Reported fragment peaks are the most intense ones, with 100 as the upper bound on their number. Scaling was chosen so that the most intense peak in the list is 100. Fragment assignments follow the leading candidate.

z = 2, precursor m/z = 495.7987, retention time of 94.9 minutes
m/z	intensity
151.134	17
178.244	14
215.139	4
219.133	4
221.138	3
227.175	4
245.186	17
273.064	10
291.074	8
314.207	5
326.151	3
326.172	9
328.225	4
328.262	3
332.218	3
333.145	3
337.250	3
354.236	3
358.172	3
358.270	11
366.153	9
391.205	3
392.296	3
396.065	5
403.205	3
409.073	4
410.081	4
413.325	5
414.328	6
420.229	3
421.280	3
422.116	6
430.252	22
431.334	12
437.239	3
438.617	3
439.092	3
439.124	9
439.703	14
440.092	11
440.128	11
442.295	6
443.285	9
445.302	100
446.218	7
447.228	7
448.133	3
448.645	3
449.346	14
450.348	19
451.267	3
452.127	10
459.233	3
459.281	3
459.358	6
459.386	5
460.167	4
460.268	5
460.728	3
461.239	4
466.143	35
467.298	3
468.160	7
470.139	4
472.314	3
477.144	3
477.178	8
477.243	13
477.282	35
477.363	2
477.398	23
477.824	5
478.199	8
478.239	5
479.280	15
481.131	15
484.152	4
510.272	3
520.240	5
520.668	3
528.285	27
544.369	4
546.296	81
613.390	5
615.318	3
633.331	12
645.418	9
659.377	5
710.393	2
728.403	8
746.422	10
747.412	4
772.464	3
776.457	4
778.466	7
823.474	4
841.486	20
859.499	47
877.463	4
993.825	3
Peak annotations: 245.186 y2 +LL | 358.270 y3 +L | 445.302 y4 +S | 544.369 y5 +V | 645.418 y6 +T | 776.457 y7 +M | 215.139 b2 +TL | 447.228 b4 +MT | 546.296 b5 +V | 633.331 b6 +S | 859.499 b8 +LL | 227.175 y2-18 | 528.285 b5-18 | 615.318 b6-18 | 728.403 b7-18 | 841.486 b8-18 | 314.207 internal-SLL
Best hit: TLMTVSLLL
Reliability: 99%
Calculated mass: 989.5831 Da | Explained intensity: 38% | Precursor neutral mass: 989.583 Da

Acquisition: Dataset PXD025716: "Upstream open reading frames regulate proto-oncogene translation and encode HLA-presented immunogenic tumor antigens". The sample analysed here came from Homo sapiens. Sample details: material: CD34-enriched hematopoietic progenitor cells from mobilized blood; clinical group: benign (no hematological malignancy); extract: HLA class I peptides (W6/32 immunoaffinity); method: nano-LC-MS/MS, Orbitrap Fusion Lumos, CID, positive. The peptides were measured without protease digestion. Fragmentation used: CID.